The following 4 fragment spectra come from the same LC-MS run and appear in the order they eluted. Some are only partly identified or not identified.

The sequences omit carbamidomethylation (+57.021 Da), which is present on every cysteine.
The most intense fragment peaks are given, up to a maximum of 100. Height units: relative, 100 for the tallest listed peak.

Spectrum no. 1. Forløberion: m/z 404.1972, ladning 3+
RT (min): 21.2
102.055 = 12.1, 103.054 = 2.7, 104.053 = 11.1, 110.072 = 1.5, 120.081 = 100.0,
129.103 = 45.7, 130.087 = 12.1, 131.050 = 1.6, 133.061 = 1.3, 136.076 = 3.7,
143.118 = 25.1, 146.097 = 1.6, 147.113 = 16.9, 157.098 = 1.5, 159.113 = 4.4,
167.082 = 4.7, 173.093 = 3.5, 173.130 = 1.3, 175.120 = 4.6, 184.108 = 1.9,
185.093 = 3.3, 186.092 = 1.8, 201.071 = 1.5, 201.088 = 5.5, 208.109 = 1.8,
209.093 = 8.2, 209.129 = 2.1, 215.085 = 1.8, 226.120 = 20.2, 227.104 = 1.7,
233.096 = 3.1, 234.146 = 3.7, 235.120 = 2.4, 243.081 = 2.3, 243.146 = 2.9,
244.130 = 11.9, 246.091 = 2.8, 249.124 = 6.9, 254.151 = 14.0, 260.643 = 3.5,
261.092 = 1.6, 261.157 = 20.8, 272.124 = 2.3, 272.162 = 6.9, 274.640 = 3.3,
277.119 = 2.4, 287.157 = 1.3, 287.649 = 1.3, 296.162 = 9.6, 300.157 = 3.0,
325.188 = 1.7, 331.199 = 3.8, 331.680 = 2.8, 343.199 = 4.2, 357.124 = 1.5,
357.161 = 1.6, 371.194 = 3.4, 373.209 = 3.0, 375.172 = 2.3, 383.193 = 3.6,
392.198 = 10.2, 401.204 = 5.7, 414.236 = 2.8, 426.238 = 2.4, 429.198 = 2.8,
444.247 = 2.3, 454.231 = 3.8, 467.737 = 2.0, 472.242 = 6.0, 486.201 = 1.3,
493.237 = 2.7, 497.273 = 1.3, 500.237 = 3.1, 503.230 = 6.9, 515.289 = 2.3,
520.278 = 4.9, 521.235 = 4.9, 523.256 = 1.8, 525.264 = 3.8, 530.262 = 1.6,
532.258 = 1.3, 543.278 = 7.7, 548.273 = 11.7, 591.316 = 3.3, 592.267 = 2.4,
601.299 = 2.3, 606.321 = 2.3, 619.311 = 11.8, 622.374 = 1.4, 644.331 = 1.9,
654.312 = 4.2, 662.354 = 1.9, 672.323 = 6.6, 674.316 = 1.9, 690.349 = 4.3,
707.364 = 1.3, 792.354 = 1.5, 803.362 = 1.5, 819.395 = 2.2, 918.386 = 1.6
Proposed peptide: no reliable match

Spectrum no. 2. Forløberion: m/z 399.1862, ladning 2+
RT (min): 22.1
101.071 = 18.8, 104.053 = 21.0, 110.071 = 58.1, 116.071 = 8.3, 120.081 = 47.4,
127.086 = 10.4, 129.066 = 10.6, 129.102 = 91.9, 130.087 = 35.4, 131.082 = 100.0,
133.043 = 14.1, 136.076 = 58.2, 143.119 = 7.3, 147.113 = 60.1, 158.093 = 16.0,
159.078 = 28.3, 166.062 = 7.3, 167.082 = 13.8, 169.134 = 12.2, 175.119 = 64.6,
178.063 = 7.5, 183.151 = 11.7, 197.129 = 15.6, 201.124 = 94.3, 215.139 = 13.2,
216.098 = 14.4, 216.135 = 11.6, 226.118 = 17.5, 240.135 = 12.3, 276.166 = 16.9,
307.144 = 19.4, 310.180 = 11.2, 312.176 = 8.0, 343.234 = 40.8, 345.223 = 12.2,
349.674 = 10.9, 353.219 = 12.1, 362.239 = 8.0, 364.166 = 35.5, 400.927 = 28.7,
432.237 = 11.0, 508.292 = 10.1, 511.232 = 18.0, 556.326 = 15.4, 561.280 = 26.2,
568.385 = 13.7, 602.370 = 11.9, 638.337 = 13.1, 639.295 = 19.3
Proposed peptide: SAGAFGCK - high, 90%
Precursor error: +5.1 ppm
Cleavages seen: 6 of 7
Residues the ladder does not order: S1-A2
Ion assignments:
* 147.113 = y(1)
* 307.144 = y(2)
* 364.166 = y(3)
* 511.232 = y(4)
* 639.295 = y(6)
* 159.078 = b(2)
* 216.098 = b(3)
* 129.102 = y(1)-H2O
* 130.087 = y(1)-NH3
* 131.082 = a(2)
* 120.081 = Imm-F
* 133.043 = Imm-C(cam)

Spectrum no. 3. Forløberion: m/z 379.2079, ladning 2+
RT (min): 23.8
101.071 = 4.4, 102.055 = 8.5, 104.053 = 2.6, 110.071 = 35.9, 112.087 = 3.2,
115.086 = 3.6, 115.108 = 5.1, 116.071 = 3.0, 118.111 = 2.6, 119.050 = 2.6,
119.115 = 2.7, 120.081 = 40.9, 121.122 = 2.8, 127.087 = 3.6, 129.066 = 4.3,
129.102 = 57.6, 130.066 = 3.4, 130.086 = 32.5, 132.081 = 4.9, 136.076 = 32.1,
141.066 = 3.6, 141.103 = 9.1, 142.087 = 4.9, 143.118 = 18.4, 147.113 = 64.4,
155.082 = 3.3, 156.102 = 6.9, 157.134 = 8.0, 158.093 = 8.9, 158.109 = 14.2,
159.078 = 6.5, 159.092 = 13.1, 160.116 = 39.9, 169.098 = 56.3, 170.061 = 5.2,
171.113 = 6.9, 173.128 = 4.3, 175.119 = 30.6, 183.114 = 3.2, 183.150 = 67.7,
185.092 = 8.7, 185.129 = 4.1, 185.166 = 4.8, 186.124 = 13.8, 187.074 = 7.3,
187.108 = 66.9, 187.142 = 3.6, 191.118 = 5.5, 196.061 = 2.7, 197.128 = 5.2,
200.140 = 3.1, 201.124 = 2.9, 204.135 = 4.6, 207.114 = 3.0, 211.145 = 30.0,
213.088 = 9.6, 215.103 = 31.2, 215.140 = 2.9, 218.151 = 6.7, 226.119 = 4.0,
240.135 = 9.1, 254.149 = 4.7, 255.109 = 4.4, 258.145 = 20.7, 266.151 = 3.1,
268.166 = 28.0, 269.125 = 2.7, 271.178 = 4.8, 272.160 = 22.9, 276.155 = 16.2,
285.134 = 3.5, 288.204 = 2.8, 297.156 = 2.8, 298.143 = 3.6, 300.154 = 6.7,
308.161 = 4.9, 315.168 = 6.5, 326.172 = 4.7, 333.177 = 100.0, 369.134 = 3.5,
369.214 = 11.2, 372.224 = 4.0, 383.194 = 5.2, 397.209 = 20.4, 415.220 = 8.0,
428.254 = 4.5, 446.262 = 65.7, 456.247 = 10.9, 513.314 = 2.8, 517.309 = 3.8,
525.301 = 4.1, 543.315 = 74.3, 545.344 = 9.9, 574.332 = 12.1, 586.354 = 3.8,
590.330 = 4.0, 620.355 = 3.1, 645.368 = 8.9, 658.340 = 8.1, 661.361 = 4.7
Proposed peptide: VDPLGEK - very high, 98%
Precursor error: -0.7 ppm
Cleavages seen: 6 of 6
Residues the ladder does not order: none
Ion assignments:
* 147.113 = y(1)
* 276.155 = y(2)
* 333.177 = y(3)
* 446.262 = y(4)
* 543.315 = y(5)
* 272.160 = y(5)++
* 658.340 = y(6)
* 215.103 = b(2)
* 129.102 = y(1)-H2O
* 130.086 = y(1)-NH3
* 258.145 = y(2)-H2O
* 315.168 = y(3)-H2O
* 428.254 = y(4)-H2O
* 525.301 = y(5)-H2O
* 187.108 = a(2)
* 268.166 = internal PLG
* 300.154 = internal LGE
* 326.172 = internal DPL
* 383.194 = internal DPLG
* 397.209 = internal PLGE
* 102.055 = Imm-E

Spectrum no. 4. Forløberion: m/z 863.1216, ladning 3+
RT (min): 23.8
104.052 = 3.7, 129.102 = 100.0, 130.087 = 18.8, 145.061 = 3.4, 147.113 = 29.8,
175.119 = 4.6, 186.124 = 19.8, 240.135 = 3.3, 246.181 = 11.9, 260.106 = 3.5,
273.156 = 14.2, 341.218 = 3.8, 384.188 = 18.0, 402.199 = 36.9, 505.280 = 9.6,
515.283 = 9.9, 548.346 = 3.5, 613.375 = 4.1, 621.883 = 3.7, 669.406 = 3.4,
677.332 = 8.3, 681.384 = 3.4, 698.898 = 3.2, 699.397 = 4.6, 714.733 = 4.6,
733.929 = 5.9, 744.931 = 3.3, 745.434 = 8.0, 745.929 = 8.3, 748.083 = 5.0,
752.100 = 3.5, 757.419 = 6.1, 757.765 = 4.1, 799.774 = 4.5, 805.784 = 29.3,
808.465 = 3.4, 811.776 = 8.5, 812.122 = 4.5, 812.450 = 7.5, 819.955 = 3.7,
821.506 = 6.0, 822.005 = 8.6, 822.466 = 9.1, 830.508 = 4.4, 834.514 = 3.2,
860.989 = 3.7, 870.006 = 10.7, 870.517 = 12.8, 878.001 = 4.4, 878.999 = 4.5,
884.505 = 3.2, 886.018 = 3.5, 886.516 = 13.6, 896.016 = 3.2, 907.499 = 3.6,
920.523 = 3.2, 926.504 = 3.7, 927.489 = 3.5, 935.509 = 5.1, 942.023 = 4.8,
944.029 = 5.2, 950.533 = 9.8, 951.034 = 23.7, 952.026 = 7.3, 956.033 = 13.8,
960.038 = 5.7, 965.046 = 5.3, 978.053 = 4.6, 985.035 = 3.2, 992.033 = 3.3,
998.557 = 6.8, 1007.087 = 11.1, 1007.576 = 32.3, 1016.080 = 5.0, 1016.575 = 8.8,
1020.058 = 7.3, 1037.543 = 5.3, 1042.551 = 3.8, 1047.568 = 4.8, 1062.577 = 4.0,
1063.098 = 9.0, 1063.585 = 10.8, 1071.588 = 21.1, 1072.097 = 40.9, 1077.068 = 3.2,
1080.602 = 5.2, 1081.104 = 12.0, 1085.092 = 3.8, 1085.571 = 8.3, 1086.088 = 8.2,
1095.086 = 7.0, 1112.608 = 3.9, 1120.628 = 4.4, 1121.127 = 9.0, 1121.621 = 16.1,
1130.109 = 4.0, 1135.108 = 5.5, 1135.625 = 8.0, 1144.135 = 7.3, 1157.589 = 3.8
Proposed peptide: unknown

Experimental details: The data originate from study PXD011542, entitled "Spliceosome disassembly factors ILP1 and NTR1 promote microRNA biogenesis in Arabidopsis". Taxonomy: Arabidopsis thaliana. Study of how the intron lariat spliceosome disassembly factors ILP1 and NTR1 promote microRNA biogenesis in Arabidopsis. Immunoprecipitation with GFP-Trap from flowers of plants expressing ILP1-GFP or free GFP (35S-GFP control), followed by LC-MS/MS, identifies ILP1-interacting proteins such as NTR1. Conditions of this sample: material: flowers; genotype: 35S-GFP transgenic; treatment: pull-down with GFP bait (control); extract: GFP-Trap immunoprecipitate. The digesting enzyme was trypsin. Spectra were recorded on LTQ Orbitrap Elite using HCD fragmentation.